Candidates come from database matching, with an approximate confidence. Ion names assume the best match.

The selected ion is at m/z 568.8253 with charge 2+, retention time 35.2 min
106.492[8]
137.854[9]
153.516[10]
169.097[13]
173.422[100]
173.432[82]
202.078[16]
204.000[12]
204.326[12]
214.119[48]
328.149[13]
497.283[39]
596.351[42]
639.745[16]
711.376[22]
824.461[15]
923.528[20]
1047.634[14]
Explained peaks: b2 (214.119), y6 (596.351), y5 (497.283), y7 (711.376), y9 (923.528), y8 (824.461)
Candidates, best first:
* VNVLDVPGAPR (confidence 0.99)
Modified residues: none; Formula: C50H85N15O15; Theoretical neutral mass: 1135.6350 Da; Precursor error: +1.0 ppm; Backbone bonds with an ion: 5 of 10; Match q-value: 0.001; Observed mass: 1135.636 Da

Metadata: Digestion of the proteins employed trypsin. MS/MS on Orbitrap Fusion, fragmentation by HCD.